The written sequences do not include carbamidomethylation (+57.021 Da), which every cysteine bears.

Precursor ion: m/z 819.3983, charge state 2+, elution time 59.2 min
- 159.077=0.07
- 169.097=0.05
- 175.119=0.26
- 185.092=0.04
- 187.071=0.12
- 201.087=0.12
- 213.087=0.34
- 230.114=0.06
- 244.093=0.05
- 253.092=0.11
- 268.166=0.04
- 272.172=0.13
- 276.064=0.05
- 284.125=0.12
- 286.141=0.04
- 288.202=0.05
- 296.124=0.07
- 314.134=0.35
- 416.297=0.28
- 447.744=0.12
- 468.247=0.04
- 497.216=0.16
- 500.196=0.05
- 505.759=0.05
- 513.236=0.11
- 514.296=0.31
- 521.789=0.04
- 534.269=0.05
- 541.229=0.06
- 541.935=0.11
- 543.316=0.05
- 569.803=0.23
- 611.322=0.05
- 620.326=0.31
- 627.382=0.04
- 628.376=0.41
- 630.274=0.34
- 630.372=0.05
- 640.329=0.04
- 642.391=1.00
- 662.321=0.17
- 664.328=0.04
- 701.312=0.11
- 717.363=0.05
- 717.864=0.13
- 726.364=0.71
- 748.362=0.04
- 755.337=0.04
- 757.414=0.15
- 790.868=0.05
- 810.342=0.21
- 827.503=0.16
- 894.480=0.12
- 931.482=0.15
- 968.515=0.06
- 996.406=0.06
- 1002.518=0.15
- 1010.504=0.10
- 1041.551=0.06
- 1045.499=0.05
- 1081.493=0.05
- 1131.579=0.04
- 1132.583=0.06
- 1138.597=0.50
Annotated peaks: 416.297 = y3 +LRK, 642.391 = y5 +PE, 757.414 = y6 +D, 894.480 = y7 +H, 447.744 = y7++, 1041.551 = y8 +F, 1138.597 = y9 +P, 569.803 = y9++, 620.326 = y10++ +T, 726.364 = y12++ +PD, 187.071 = b2 +AD, 284.125 = b3 +P, 500.196 = b5 +DT, 996.406 = b9, 611.322 = y10-H2O++, 717.363 = y12-H2O++, 717.864 = y12-NH3++, 159.077 = a2, 185.092 = internal-DP-CO, 213.087 = internal-DP, 253.092 = internal-HD, 296.124 = internal-PDT-H2O, 314.134 = internal-PDT, 497.216 = internal-PFHD
Proposed peptides: {"ADPDTPFHDPELRK": "99%"}
PTMs: none; Chemical formula: C72H108N20O24; Precursor error: -1.5 ppm; Backbone bonds with an ion: 9 of 13

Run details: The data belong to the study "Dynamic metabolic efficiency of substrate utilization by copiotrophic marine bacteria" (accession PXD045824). The study's record names Alteromonas macleodii and Ruegeria pomeroyi DSS-3. The protease here was trypsin. Instrument used: Orbitrap Fusion.